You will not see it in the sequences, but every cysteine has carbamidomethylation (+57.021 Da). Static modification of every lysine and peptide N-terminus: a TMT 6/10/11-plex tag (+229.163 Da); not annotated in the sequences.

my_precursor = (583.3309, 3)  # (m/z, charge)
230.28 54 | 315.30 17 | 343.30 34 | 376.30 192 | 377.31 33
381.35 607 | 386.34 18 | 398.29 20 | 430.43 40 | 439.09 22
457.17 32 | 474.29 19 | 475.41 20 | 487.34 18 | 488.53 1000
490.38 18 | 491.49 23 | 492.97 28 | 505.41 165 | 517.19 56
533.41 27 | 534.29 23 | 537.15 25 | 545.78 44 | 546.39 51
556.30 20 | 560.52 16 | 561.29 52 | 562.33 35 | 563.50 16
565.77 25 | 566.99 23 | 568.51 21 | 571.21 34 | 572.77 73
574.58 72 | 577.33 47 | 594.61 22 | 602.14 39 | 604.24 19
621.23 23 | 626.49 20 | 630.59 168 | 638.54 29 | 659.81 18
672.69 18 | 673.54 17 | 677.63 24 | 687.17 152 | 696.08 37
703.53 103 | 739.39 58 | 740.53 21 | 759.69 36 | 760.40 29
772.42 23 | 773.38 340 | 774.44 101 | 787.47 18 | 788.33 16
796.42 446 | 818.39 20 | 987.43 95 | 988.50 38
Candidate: ISMPDVDLHLK with a sodium ion in place of a proton (+21.982 Da); the site is not settled 90%
Species: Homo sapiens
Labelled peaks:
376.30  y1 +K
626.49  y3 +HL
739.39  y4 +L
488.53  y6^2 +VD[Cation:Na]
545.78  y7^2 +D
703.53  y10^2 +SMP
343.30  b1 +I
561.29  b3 +SM
773.38  b5 +PD
505.41  b7^2 +VD[Cation:Na]
630.59  b9^2 +LH
687.17  b10^2 +L
533.41  a3
377.31  y1 M+1
740.53  y4 M+1
774.44  b5 M+1

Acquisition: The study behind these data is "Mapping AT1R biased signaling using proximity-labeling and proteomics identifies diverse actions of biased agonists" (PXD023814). Sample from Homo sapiens. Proteins were digested with trypsin. The spectra were recorded with CID fragmentation. Fragment tolerance: 0.5 m/z.